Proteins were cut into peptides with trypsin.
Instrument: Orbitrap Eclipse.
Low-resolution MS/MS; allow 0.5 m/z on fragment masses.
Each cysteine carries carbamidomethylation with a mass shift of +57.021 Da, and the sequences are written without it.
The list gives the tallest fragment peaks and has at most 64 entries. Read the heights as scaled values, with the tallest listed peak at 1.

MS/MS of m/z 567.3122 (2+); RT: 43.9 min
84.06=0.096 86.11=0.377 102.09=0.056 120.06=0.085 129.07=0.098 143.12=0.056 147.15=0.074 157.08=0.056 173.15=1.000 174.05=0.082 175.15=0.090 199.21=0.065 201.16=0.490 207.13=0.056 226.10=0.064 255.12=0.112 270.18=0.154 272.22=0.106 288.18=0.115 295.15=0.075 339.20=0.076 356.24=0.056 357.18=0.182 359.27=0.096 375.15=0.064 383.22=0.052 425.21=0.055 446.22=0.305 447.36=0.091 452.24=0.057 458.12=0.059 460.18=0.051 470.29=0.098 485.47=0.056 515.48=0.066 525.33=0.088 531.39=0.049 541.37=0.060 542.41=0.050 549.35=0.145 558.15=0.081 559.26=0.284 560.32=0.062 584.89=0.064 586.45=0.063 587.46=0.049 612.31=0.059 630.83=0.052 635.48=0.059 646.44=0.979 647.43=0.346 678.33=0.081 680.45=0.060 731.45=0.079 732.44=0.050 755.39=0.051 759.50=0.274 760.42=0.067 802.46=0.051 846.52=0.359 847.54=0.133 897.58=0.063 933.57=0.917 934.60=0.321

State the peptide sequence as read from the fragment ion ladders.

Precursor neutral mass is 1132.610 Da (m/z 567.3122, charge state 2+).

The y series is read from the C-terminus and starts from water plus a proton (19.018):
y1 175.15: +156.13 = R
y2 272.22: +97.07 = P
y3 359.27: +87.05 = S
y4 446.22: +86.95 = S
y6 646.44: +200.22 = a gap consistent with A + E, or L/I + S, or T + V
y7 759.50: +113.06 = L/I
y8 846.52: +87.02 = S
y9 933.57: +87.05 = S
Taking the last y ion from MH+ leaves 200.05 = a gap consistent with A + E, or L/I + S, or T + V

The b ions, taken from the N-terminus, build up from a proton (1.007):
b2 201.16: +200.15 = a gap consistent with A + E, or L/I + S, or T + V
b3 288.18: +87.02 = S
b4 375.15: +86.97 = S

These steps get as far as <200.15>SSL<200.22>SSPR, leaving the gaps open. L = Leu or Ile.

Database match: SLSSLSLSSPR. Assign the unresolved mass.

200.15 Da is SL, whose residues add up to 200.116.
200.22 Da is SL, whose residues add up to 200.116.
The peptide's calculated mass is 1132.609 Da.

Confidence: 0.99
Fragment assignments: 173.15 a2; 646.44 y6; 933.57 y9; 201.16 b2; 86.11 L/I immonium; 846.52 y8; 647.43 y6+i; 934.60 y9+i; 446.22 y4; 759.50 y7; 357.18 b4-H2O; 270.18 b3-H2O; 847.54 y8+i; 288.18 b3; 255.12 y2-NH3; 272.22 y2; 470.29 b5-H2O; 359.27 y3; 447.36 y4+i; 175.15 y1; 760.42 y7+i; 375.15 b4; 541.37 y5-H2O; 157.08 y1-H2O